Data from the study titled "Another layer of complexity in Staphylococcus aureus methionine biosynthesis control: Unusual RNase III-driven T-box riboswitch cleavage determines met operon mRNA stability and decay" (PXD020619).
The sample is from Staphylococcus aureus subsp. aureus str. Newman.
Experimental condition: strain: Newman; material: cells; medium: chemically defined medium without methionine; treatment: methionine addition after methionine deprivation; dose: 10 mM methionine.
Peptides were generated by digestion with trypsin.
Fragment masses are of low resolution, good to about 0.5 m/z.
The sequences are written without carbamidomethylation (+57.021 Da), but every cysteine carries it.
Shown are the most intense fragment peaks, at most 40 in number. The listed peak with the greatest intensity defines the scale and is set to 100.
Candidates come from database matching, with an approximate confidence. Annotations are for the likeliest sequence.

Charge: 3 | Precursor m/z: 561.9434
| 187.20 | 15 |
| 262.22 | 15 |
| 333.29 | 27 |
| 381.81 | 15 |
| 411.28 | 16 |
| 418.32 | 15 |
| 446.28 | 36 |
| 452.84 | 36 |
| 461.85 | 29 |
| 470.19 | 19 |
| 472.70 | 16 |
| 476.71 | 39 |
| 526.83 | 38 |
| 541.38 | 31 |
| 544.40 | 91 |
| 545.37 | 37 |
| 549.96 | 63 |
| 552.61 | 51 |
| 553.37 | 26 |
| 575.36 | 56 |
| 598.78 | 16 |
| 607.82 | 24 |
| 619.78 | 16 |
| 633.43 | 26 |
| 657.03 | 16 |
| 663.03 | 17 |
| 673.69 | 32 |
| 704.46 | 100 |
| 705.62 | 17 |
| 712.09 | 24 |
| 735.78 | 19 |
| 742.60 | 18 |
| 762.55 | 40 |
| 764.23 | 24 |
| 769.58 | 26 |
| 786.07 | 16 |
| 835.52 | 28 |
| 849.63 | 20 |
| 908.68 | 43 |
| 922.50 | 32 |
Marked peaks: 262.22 is y(2) | 333.29 is y(3) | 446.28 is y(4) | 575.36 is y(5) | 704.46 is y(6) | 835.52 is y(7) | 418.32 is y(7)^2 | 922.50 is y(8) | 461.85 is y(8)^2 | 607.82 is y(10)^2 | 786.07 is y(13)^2 | 633.43 is b(5) | 762.55 is b(6) | 381.81 is b(6)^2 | 849.63 is b(7) | 619.78 is b(10)^2 | 712.09 is b(12)^2 | 769.58 is b(13)^2 | 705.62 is y(6) isotope
Peptide: IKDIYESMEEIADK (prob. 99%)
Modified residues: none
Elemental formula: C73H118N16O27S
Calculated monoisotopic mass: 1682.8073 Da
Precursor mass error: +0.6 ppm
Backbone bonds with an ion: 11 of 13
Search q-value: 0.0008
Protein match: Uncharacterized protein (NWMN_0632, A0A0H3K7D8)
Taxon: Staphylococcus aureus
Neutral mass: 1682.808 Da
Order not fixed by the main ion series: K2-I4